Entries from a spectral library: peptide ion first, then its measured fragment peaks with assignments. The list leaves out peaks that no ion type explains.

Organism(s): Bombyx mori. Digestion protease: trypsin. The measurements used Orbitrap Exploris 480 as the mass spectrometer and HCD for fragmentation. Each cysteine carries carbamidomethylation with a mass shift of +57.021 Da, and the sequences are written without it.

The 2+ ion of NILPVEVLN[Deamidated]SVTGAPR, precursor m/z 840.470
169.13 231 int PV-CO
175.12 107 y1+
183.15 57 int LP-CO
197.13 164 int PV
200.14 923 a2+
211.14 54 int LP
228.13 781 b2+
255.15 37 y2-NH3+
272.17 76 y2+
310.21 34 int LPV
323.21 40 b3-H2O+
326.17 270 int PVE
341.22 216 b3+
400.23 34 y4+
425.24 180 int PVEV
439.26 56 int LPVE
501.28 42 y5+
538.32 81 int PVEVL
600.35 34 y6+
670.37 92 y13++
687.38 490 y7+
726.91 46 y14++
802.41 474 y8+
915.49 384 y9+
1014.56 206 y10+
1143.60 270 y11+
1242.67 84 y12+
1339.72 999 y13+
1452.81 75 y14+
Assignment confidence: 0.99